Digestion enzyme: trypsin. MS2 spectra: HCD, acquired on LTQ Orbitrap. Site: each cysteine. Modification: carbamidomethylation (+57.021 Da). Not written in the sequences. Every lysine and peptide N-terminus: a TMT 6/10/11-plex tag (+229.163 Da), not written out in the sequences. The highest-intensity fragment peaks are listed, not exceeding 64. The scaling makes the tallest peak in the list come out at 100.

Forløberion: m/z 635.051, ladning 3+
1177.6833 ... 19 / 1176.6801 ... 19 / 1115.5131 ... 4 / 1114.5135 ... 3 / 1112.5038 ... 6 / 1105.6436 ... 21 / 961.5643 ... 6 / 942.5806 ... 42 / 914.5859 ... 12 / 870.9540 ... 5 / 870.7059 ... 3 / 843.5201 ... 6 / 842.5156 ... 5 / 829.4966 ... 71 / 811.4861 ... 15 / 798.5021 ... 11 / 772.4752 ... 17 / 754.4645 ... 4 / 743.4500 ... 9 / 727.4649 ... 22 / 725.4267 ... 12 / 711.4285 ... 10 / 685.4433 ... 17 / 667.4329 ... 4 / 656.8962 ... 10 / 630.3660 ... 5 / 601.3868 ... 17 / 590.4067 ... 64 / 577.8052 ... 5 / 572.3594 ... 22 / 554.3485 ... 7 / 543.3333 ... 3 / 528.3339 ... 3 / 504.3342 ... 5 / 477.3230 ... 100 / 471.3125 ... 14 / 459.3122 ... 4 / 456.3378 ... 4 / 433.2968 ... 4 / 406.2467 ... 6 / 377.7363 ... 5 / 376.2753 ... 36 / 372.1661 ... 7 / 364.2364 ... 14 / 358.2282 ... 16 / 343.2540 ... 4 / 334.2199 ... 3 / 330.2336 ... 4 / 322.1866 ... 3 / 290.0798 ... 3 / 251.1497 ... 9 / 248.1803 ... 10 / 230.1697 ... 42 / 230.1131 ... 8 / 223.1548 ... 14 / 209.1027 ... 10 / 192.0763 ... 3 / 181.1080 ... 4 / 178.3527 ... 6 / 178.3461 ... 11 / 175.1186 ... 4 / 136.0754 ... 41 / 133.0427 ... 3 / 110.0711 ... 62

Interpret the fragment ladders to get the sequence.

The precursor appears at m/z 635.051 with charge 3+; its neutral mass is 1902.131 Da.

y fragments, read from the C-terminus, starting with one water and one proton (19.018):
y1 376.2753: +357.2575 = K(+229.16)
y2 477.3230: +101.0477 = T
y3 590.4067: +113.0837 = L/I
y4 727.4649: +137.0582 = H
y5 798.5021: +71.0372 = A
y6 961.5643: +163.0622 = Y
Delta (MH+ - last y): 941.57 = an unread stretch

b series (read from the N-terminus; start 1.007, a proton):
b1 358.2282: +357.2209 = Q with the terminal +229.16
b2 471.3125: +113.0843 = L/I
b3 572.3594: +101.0469 = T
b4 685.4433: +113.0839 = L/I
b5 772.4752: +87.0319 = S
b6 829.4966: +57.0214 = G
b7 942.5806: +113.0840 = L/I
b8 1105.6436: +163.0630 = Y
b9 1176.6801: +71.0365 = A

The matching sequence is QLTLSGIYAHITK, which has a calculated mass of 1902.134 Da. Note that the steps do not separate L from I.

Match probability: 99%
Marked peaks: [(110.0711, "H immonium"), (136.0754, "Y immonium"), (181.1080, "int(AH-CO)"), (209.1027, "int(AH)"), (223.1548, "int(HI-CO)"), (230.1697, "tag ion"), (251.1497, "int(HI)"), (322.1866, "int(AHI)"), (330.2336, "a1"), (358.2282, "b1"), (364.2364, "y4^2+"), (372.1661, "int(YAH)"), (376.2753, "y1"), (459.3122, "y2-H2O"), (471.3125, "b2"), (477.3230, "y2"), (554.3485, "b3-H2O"), (572.3594, "b3"), (590.4067, "y3"), (667.4329, "b4-H2O"), (685.4433, "b4"), (727.4649, "y4"), (754.4645, "b5-H2O"), (772.4752, "b5"), (798.5021, "y5"), (811.4861, "b6-H2O"), (829.4966, "b6"), (914.5859, "a7"), (942.5806, "b7"), (961.5643, "y6"), (1105.6436, "b8"), (1176.6801, "b9"), (1177.6833, "b9 isotope")]